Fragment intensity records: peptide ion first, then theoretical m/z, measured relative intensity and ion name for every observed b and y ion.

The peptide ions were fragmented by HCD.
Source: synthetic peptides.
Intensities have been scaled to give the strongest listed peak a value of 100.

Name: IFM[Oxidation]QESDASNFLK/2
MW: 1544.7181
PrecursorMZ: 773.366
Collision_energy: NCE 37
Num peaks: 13
147.1128 84 y1+
260.1969 49 y2+
261.1598 59 b2+
407.2653 48 y3+
408.1952 12 b3+
521.3082 23 y4+
608.3402 37 y5+
679.3774 100 y6+
794.4043 23 y7+
881.4363 77 y8+
1010.4789 46 y9+
1138.5375 26 y10+
1285.5729 15 y11+

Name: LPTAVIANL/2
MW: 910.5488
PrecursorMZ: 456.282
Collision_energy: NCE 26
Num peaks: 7
132.1019 74 y1+
246.1448 16 y2+
383.2289 15 b4+
482.2973 100 b5+
595.3813 91 b6+
666.4185 29 b7+
780.4614 23 b8+

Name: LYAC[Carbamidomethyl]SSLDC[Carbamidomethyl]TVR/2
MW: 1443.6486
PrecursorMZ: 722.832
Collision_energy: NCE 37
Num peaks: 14
175.1190 28 y1+
274.1874 6 y2+
277.1547 66 b2+
348.1918 12 b3+
375.2350 7 y3+
535.2657 74 y4+
549.2393 1 y9++
650.2927 30 y5+
763.3767 22 y6+
850.4088 51 y7+
937.4407 91 y8+
1097.4714 63 y9+
1168.5085 100 y10+
1331.5719 8 y11+

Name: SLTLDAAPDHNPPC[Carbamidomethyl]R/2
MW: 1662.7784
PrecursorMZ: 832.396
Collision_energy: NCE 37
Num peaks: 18
175.1190 14 y1+
201.1234 34 b2+
302.1711 25 b3+
432.2024 12 y3+
496.7220 13 y8++
529.2551 89 y4+
532.2405 9 y9++
567.7591 3 y10++
643.2980 22 y5+
681.8146 2 y12++
780.3570 67 y6+
895.3839 8 y7+
992.4366 100 y8+
1063.4738 27 y9+
1134.5109 28 y10+
1249.5378 27 y11+
1362.6219 11 y12+
1463.6696 3 y13+

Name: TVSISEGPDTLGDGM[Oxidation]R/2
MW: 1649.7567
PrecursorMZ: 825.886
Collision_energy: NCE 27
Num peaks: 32
175.1190 4 y1+
201.1234 46 b2+
288.1554 42 b3+
322.1544 2 y2+
379.1758 19 y3+
401.2395 6 b4+
488.2715 6 b5+
489.2215 5 y9++
494.2028 5 y4+
517.7322 11 y10++
551.2242 34 y5+
582.2535 7 y11++
617.3141 3 b6+
625.7695 28 y12++
664.3083 15 y6+
674.3356 5 b7+
682.3115 16 y13++
725.8276 22 y14++
765.3560 14 y7+
771.3883 1 b8+
775.3618 1 y15++
880.3829 3 y8+
886.4153 1 b9+
977.4357 61 y9+
987.4630 2 b10+
1034.4572 100 y10+
1100.5470 3 b11+
1163.4998 34 y11+
1250.5317 86 y12+
1272.5955 1 b13+
1363.6158 9 y13+
1450.6478 24 y14+

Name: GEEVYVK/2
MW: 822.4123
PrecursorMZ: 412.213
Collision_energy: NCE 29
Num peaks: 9
147.1128 70 y1+
187.0713 82 b2+
246.1812 56 y2+
254.6601 2 y4++
316.1139 15 b3+
409.2445 61 y3+
415.1823 2 b4+
508.3130 43 y4+
637.3555 100 y5+

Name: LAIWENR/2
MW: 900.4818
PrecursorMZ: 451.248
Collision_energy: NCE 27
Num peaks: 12
175.1190 2 y1+
185.1284 36 b2+
289.1619 10 y2+
298.2125 5 b3+
302.6455 3 y4++
359.1876 20 y5++
394.7061 1 y6++
418.2045 29 y3+
484.2918 1 b4+
604.2838 100 y4+
717.3679 67 y5+
788.4050 33 y6+

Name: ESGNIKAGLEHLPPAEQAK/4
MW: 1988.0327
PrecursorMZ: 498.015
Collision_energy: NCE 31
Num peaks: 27
147.1128 8 y1+
217.0819 2 b2+
218.1499 7 y2+
322.1741 8 y6++
346.2085 5 y3+
370.7005 70 y7++
388.1463 1 b4+
475.2511 15 y4+
495.7720 2 y9++
546.2882 26 y5+
560.2933 24 y10++
568.7884 5 b11++
591.3040 3 b17+++
591.6600 4 y17+++
616.8353 21 y11++
620.6707 3 y18+++
625.3304 4 b12++
643.3409 42 y6+
645.3461 7 y12++
680.8646 10 y13++
740.3937 100 y7+
744.9121 4 y14++
853.4778 8 y8+
870.4680 6 b9+
990.5367 1 y9+
999.5106 4 b10+
1119.5793 2 y10+

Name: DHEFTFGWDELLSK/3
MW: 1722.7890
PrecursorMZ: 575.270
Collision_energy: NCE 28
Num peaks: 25
147.1128 7 y1+
234.1448 24 y2+
253.0931 15 b2+
347.2289 13 y3+
352.6949 3 y6++
382.1357 14 b3+
389.1638 1 b6++
417.6745 3 b7++
445.7346 12 y7++
460.3130 11 y4+
474.2453 6 y8++
510.7141 5 b8++
529.2042 15 b4+
547.7795 7 y9++
568.2276 3 b9++
589.3555 25 y5+
630.2518 41 b5+
704.3825 100 y6+
777.3203 12 b6+
834.3417 46 b7+
890.4618 23 y7+
947.4833 43 y8+
1020.4210 2 b8+
1094.5516 4 y9+
1264.4906 4 b10+

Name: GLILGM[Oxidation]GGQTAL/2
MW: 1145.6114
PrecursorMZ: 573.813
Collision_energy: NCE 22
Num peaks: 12
132.1019 70 y1+
171.1128 20 b2+
203.1390 41 y2+
284.1969 87 b3+
397.2809 35 b4+
546.2882 42 y6+
601.3378 25 b6+
750.3451 72 y8+
843.4393 17 b9+
863.4291 54 y9+
944.4870 56 b10+
1015.5241 100 b11+